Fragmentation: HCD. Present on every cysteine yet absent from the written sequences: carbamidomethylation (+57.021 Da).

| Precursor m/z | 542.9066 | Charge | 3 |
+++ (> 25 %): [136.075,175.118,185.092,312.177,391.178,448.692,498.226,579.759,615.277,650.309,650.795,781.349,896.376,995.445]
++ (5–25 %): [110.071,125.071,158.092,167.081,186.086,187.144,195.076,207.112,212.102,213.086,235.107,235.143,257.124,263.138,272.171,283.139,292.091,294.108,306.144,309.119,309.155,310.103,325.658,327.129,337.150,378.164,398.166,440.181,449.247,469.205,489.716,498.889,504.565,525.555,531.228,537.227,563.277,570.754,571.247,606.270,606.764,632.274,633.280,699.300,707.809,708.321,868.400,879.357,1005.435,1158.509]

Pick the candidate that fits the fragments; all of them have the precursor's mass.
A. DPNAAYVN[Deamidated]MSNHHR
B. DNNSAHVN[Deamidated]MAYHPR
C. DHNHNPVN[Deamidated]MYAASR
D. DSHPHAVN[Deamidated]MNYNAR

Answer: A

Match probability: 0.99
Labelled peaks: imm(H) 110.071, imm(Y) 136.075, y(1)-NH3 158.092, y(1) 175.118, a(2) 185.092, int(NA) 186.086, b(2)-H2O 195.076, int(AY-CO) 207.112, int(PN) 212.102, b(2) 213.086, int(AY) 235.107, int(YV-CO) 235.143, int(NAA) 257.124, int(YV) 263.138, int(PNA) 283.139, int(AAY) 306.144, b(3)-H2O 309.119, b(3)-NH3 310.103, y(2) 312.177, y(5)^2 325.658, b(3) 327.129, int(YVN[Deamidated]) 378.164, y(6)^2 391.178, b(4) 398.166, y(7)-NH3^2 440.181, y(7)^2 448.692, b(5) 469.205, y(8)-NH3^2 489.716, y(8)^2 498.226, y(13)^3 504.565, prec-NH3^3 537.227, y(4) 563.277, y(9)-H2O^2 570.754, y(9)-NH3^2 571.247, y(9)^2 579.759, y(10)-H2O^2 606.270, y(10)-NH3^2 606.764, y(10)^2 615.277, y(5)-NH3 633.280, y(5) 650.309, y(11)^2 650.795, y(12)-NH3^2 699.300, y(12)^2 707.809, y(6) 781.349, y(7)-NH3 879.357, y(7) 896.376, y(8) 995.445, y(9) 1158.509